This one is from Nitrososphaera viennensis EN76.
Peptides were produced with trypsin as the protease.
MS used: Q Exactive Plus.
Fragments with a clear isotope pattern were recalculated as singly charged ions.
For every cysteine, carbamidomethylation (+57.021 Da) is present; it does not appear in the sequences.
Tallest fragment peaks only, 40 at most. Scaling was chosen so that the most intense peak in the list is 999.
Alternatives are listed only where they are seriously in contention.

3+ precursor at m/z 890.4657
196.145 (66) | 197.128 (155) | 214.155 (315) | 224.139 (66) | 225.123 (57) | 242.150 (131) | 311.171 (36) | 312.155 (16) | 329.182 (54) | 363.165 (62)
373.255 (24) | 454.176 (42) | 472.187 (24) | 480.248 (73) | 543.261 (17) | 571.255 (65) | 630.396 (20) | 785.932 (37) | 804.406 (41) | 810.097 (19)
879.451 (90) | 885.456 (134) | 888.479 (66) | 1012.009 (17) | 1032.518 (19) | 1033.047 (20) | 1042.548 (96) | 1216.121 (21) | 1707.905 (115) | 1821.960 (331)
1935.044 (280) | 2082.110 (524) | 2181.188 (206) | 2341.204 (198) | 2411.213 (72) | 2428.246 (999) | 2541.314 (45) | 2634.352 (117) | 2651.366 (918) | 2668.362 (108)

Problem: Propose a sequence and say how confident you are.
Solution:
1) QLSCVFINHGLLRQDEEKEVVR 0.99

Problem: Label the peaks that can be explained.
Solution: 214.155 is a2, 224.139 is b2-H2O, 225.123 is b2-NH3, 242.150 is b2, 311.171 is b3-H2O, 312.155 is b3-NH3, 329.182 is b3, 373.255 is y3, 472.187 is b4-NH3, 571.255 is b5-NH3, 630.396 is y5, 785.932 is y13++, 888.479 is y7, 1033.047 is y17-NH3++, 1707.905 is y14, 1821.960 is y15, 1935.044 is y16, 2082.110 is y17, 2181.188 is y18, 2341.204 is y19, 2411.213 is y20-NH3, 2428.246 is y20, 2541.314 is y21

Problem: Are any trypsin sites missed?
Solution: n = 2; after R13 and K18.